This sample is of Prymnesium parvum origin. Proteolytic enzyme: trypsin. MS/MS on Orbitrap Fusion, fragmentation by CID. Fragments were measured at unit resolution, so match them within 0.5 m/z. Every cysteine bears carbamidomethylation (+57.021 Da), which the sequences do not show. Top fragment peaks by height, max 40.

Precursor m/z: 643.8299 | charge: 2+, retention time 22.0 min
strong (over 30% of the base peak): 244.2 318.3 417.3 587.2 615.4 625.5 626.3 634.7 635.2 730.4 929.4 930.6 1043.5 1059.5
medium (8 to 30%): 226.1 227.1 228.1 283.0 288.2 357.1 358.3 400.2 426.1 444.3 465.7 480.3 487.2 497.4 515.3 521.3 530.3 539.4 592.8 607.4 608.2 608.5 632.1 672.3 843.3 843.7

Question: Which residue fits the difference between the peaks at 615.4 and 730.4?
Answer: The gap amounts to 115.0; the matching residue is aspartate (D) at residue mass 115.0.

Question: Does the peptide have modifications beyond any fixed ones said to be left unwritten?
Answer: No, none to report.

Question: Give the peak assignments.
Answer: 226.1 y2-H2O, 228.1 b2, 244.2 y2, 357.1 b3, 426.1 b4-H2O, 444.3 b4, 465.7 y8²⁺ or b8²⁺, 487.2 y4, 521.3 y9-H2O²⁺, 530.3 y9²⁺, 587.2 y10²⁺, 615.4 y5, 634.7 p-H2O²⁺, 672.3 b6, 730.4 y6, 843.3 y7, 929.4 b8, 930.6 y8, 1043.5 b9, 1059.5 y9

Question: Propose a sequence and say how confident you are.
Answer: INESIDKENPK
P(correct): 99%

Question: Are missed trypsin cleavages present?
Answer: Cleavage was missed after K7, for a total of 1.

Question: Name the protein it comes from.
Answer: Iron-binding zinc finger CDGSH type domain-containing protein (AB1Y20_014871, A0AB34JVG3), residues 37 to 47.

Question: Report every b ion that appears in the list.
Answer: b2, b3, b4, b6, b8 and b9.